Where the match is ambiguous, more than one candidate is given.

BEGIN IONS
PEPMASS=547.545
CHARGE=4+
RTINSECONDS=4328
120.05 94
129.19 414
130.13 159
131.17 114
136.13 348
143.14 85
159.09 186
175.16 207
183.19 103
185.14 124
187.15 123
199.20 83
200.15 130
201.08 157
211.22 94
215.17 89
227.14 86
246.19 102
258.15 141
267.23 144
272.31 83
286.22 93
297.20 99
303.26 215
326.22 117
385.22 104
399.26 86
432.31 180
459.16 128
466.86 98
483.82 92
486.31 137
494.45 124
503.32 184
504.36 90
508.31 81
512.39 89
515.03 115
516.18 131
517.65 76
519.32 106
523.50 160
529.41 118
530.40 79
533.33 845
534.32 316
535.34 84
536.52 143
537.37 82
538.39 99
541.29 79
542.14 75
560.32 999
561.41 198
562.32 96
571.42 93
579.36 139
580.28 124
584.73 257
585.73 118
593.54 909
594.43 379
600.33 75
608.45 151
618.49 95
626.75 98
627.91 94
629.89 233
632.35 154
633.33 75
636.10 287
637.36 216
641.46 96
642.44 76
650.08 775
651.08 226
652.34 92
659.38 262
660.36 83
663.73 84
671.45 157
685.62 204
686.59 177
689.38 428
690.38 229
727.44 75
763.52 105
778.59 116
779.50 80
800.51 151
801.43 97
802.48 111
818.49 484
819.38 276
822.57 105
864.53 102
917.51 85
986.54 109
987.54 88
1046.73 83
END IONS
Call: KAPILFHYTNLAEGVTEQR (confident)
Mods: none
Molecular formula: C99H155N27O29
Monoisotopic mass: 2186.1484 Da
Share of listed intensity explained: 40%
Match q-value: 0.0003
Precursor neutral mass: 2186.151 Da
Fragment assignments: b10^2 593.54 | y4 533.33 | b11^2 650.08 | y7 818.49 | y6 689.38 | imm(Y) 136.13 | y4 13C 534.32 | y7 13C 819.38 | y6 13C 690.38 | y2 303.26 | y1 175.16 | b12^2 685.62 | y3 432.31 | b5 523.50 | y6-18 671.45 | y5 632.35 | b9^2 536.52 | b2 200.15 | b14^2 778.59 | b2-17 183.19 | b3 297.20 | imm(F) 120.05 | y2-17 286.22 | y5 13C 633.33 | y11-18^2 600.33

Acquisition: Digestion of the proteins employed trypsin. Instrument and fragmentation method: Orbitrap Fusion, HCD. Fragment m/z values are accurate only to about 0.5.